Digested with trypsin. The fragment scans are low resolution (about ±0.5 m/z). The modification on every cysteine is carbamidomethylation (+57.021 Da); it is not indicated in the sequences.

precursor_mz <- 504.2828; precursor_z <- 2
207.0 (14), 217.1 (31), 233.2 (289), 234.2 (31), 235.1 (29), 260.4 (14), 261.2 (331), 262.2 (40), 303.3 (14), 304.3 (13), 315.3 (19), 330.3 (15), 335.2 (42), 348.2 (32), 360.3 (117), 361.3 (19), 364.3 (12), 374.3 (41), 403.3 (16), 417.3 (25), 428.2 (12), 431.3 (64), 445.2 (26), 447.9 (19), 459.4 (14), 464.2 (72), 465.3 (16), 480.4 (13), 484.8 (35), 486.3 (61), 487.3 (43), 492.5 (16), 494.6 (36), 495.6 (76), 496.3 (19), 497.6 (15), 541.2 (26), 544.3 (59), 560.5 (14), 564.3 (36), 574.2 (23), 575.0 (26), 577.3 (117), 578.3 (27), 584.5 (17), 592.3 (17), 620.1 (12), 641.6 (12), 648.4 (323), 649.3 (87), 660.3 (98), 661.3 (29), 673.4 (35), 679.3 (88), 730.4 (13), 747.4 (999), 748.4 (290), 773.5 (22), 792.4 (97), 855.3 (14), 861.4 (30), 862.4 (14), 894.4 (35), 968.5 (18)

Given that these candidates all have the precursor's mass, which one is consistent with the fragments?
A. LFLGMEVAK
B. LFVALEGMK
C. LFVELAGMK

B, sequence LFVALEGMK. Count the b and y ions that match: 8 for A, 15 for B and 12 for C.

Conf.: almost certain
Matched peaks: 335.2 [y3] | 464.2 [y4] | 577.3 [y5] | 648.4 [y6] | 747.4 [y7] | 374.3 [y7^2] | 894.4 [y8] | 261.2 [b2] | 360.3 [b3] | 431.3 [b4] | 544.3 [b5] | 673.4 [b6] | 861.4 [b8] | 233.2 [a2] | 361.3 [b3 M+1] | 465.3 [y4 M+1] | 578.3 [y5 M+1] | 649.3 [y6 M+1] | 748.4 [y7 M+1] | 862.4 [b8 M+1]